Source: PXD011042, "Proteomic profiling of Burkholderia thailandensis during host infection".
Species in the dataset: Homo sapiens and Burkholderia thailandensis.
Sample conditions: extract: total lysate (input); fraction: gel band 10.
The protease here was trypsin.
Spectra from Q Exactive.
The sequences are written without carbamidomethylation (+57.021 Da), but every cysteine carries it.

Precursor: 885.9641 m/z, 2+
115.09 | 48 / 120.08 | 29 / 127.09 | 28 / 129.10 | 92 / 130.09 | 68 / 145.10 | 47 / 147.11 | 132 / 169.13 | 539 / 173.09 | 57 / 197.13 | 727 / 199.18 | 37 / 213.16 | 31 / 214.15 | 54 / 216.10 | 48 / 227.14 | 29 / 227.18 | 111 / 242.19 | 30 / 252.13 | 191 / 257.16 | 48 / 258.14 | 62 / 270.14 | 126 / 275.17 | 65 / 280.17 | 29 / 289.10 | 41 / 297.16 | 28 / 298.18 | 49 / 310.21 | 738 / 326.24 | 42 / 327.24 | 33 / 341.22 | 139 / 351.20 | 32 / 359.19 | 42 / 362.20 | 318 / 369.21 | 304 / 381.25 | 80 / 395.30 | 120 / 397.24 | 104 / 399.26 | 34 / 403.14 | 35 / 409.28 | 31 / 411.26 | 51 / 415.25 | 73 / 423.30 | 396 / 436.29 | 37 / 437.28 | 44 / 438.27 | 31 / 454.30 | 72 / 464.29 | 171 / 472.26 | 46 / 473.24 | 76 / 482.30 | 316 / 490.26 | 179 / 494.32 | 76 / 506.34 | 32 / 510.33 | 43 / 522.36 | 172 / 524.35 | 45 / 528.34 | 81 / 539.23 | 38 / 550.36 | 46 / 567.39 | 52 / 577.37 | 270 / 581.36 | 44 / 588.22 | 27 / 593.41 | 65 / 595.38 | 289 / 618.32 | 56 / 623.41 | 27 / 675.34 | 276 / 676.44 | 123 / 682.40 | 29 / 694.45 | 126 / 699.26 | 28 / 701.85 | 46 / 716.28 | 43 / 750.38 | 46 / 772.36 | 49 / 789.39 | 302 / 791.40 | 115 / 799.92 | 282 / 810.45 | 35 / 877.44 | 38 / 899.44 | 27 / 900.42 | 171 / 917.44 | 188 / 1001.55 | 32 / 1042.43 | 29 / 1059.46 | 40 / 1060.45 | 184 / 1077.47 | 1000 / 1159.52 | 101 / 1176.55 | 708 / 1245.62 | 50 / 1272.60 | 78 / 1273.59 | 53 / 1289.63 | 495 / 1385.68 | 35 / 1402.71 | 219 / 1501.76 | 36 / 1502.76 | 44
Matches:
  ATPVLLVCQNGQQSQK | 0.99
Chemical formula: C74H127N23O25S
Share of listed intensity explained: 86%
Backbone bonds with an ion: 14 of 15
From protein: Rhodanese-like domain protein (C7S16_3077, A0AAW9CWS3)
Position in protein: 88-103
Observed mass: 1769.914 Da
Ion assignments:
y1-H2O	129.10
y1-NH3	130.09
a2	145.10
y1	147.11
PV-CO internal	169.13
b2	173.09
PV internal	197.13
LL-CO internal	199.18
VL internal	213.16
QS internal	216.10
LL internal	227.18
b3-H2O	252.13
y2-H2O	257.16
y2-NH3	258.14
b3	270.14
y2	275.17
TPV-H2O internal	280.17
CQ internal	289.10
TPV internal	298.18
PVL internal	310.21
VLL internal	326.24
a4	341.22
b4-H2O	351.20
y3	362.20
b4	369.21
CQN internal	403.14
TPVL internal	411.26
PVLL internal	423.30
a5	454.30
b5-H2O	464.29
y4-H2O	472.26
y4-NH3	473.24
b5	482.30
y4	490.26
PVLLV internal	522.36
y9(2+)	539.23
a6	567.39
b6-H2O	577.37
b6	595.38
y5	618.32
y6	675.34
b7-H2O	676.44
PVLLVC internal	682.40
b7	694.45
y12(2+)	701.85
y7-NH3	772.36
y7	789.39
y14-NH3(2+)	791.40
y14(2+)	799.92
prec-NH3(2+)	877.44
y8-H2O	899.44
y8-NH3	900.42
y8	917.44
y9-H2O	1059.46
y9-NH3	1060.45
y9	1077.47
y10-NH3	1159.52
y10	1176.55
y11-NH3	1272.60
y11	1289.63
y12-NH3	1385.68
y12	1402.71